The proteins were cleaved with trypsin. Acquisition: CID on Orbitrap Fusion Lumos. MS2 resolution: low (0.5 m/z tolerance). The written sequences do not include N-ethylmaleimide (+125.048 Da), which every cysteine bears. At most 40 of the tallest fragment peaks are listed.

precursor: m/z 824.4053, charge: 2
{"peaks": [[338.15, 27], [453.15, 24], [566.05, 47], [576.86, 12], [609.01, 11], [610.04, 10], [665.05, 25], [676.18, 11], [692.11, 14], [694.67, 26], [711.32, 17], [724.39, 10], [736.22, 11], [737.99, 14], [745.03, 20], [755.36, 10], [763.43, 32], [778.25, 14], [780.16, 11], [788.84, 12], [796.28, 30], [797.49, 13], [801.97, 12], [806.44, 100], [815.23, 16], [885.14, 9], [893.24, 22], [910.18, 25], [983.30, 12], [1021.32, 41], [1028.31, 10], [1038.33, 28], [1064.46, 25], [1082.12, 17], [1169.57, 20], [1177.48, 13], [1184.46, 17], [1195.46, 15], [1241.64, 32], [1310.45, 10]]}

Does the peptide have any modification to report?
No.

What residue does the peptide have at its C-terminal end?
It is arginine (R).

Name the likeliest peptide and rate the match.
GTTFGYQDLIVDYR - secure

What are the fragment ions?
338.15 -> y2, 453.15 -> y3, 609.01 -> b6-H2O, 665.05 -> y5, 694.67 -> y11 2+, 755.36 -> b7, 778.25 -> y6, 796.28 -> y13 2+, 815.23 -> parent-H2O 2+, 893.24 -> y7, 983.30 -> b9, 1021.32 -> y8, 1177.48 -> b11-H2O, 1184.46 -> y9, 1195.46 -> b11, 1241.64 -> y10, 1310.45 -> b12

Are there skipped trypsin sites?
Zero missed sites.